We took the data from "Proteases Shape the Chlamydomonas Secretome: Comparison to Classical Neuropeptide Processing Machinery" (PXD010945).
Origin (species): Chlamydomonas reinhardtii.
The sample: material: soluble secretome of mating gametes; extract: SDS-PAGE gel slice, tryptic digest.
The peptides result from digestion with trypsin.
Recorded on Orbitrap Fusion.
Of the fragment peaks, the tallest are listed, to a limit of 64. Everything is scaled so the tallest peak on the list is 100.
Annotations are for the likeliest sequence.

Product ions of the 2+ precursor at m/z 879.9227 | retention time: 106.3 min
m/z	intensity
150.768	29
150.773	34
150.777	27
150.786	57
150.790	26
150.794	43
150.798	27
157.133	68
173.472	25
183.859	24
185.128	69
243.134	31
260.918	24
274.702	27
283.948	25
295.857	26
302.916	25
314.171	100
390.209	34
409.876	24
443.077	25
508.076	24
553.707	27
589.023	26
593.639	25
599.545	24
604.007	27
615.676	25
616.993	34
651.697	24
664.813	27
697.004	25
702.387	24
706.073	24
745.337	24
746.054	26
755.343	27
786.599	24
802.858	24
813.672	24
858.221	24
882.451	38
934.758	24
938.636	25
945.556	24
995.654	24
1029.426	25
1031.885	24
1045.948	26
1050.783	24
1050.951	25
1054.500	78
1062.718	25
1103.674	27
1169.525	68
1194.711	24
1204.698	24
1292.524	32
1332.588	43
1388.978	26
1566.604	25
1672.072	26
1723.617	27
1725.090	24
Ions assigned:
  390.21 y3
  882.45 y7
  1054.50 y9
  1169.53 y10
  1332.59 y11
  185.13 b2
  314.17 b3
  157.13 a2
Assignment: AIELYDGDMTFLTNR
Estimated confidence: confident, 99%
Chemical formula: C77H119N19O26S
Precursor mass error: +0.8 ppm
Explained intensity: 25%
Bonds covered: 7 of 14
Order taken from the database: A1-I2, G7-D8, M9-L12, T13-R15